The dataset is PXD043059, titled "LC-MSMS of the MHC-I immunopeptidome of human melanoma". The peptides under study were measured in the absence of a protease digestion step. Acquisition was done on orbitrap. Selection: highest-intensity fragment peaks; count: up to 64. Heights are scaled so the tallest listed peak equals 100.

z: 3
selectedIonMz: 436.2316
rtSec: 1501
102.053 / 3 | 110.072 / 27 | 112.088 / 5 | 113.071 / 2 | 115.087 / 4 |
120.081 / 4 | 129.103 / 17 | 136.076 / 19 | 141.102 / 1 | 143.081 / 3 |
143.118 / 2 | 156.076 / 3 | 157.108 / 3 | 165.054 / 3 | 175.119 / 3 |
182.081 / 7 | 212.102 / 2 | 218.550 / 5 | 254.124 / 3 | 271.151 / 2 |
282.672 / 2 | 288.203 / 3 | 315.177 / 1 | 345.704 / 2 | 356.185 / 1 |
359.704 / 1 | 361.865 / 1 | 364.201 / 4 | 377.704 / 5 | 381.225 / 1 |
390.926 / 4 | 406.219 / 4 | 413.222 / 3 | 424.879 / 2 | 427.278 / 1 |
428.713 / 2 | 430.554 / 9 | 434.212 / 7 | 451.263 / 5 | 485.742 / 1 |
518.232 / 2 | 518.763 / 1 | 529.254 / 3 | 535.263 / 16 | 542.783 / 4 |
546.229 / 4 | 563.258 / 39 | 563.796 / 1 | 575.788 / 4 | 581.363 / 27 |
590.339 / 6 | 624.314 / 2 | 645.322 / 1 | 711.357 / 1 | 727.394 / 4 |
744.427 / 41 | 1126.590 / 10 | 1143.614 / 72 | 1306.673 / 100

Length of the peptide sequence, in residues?
9 residues.

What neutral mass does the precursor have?
Neutral mass: 1305.673 Da; formula: (m/z − 1.00728) × 3.

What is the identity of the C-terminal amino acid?
Y, tyrosine.

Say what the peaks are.
182.081 (y_1 +Y), 451.263 (y_3 +LR), 744.427 (y_5 +HR), 518.763 (y_7 2+ +YE), 575.788 (y_8 2+ +N), 271.151 (b_2 +RN), 434.212 (b_3 +Y), 563.258 (b_4 +E), 428.713 (b_6 2+ +HR), 590.339 (y_4-NH3), 727.394 (y_5-NH3), 364.201 (y_5-NH3 2+), 254.124 (b_2-NH3), 546.229 (b_4-NH3), 406.219 (a_3), 535.263 (a_4), 430.554 (precursor-NH3 3+), 1306.673 (precursor), 110.072 (imm(H)), 112.088 (imm(R-NH3)), 136.076 (imm(Y))

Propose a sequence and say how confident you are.
RNYEHRLRY (confidence 0.99)

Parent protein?
Tight junction protein 1 (TJP1, Q07157), residues 1072 to 1080.

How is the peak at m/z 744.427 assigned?
m/z 744.427 is y_5: the last 5 residues (HRLRY), charge 1+.